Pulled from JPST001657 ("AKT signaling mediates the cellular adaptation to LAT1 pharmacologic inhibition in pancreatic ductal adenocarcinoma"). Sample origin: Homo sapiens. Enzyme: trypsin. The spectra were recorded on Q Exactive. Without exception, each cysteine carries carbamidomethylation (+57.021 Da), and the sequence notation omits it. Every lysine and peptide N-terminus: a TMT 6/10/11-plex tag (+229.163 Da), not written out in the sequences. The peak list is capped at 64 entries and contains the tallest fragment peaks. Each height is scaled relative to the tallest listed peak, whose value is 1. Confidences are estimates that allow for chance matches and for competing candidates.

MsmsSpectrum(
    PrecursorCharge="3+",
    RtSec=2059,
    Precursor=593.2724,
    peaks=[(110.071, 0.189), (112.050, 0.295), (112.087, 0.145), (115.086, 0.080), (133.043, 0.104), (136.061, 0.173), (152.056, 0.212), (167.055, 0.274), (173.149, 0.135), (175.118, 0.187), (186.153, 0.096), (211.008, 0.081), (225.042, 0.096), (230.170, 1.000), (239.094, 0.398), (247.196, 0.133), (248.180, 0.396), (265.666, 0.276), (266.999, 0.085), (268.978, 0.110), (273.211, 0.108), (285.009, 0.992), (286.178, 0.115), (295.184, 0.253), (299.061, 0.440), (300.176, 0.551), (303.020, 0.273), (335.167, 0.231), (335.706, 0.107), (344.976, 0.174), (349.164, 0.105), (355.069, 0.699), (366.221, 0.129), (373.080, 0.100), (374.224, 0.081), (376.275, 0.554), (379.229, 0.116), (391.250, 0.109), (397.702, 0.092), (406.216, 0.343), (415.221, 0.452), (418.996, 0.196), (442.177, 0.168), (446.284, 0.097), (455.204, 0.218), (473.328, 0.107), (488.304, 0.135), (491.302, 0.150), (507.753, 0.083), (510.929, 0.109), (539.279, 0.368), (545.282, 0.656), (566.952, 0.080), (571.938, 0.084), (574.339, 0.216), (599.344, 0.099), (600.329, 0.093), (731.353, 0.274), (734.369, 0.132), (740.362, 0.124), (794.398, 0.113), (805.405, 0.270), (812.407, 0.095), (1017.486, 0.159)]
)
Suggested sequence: GSRS[Phospho]PDACM[Oxidation]DK
Posterior probability: 0.99
Elemental formula: C62[13C]8H119N18[15N]2O27PS2
Theoretical neutral mass: 1776.7942 Da
Share of listed intensity explained: 31%
Bond coverage: 6 of 10
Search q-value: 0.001
Protein's organism: Homo sapiens
Measured neutral mass: 1776.795 Da
Fragment ions: 376.275 = y1 | 491.302 = y2 | 374.224 = b2 | 265.666 = b3(2+) | 349.164 = b4(2+) | 455.204 = b6(2+) | 574.339 = y3-CH4SO | 734.369 = y4-CH4SO | 805.405 = y5-CH4SO | 1017.486 = y7-CH4SO | 599.344 = b4-H3PO4 | 300.176 = b4-H3PO4(2+) | 406.216 = b6-H3PO4(2+) | 571.938 = precursor-CH4SO(3+) | 112.087 = R-NH3 immonium | 133.043 = C(cam) immonium | 230.170 = cleaved tag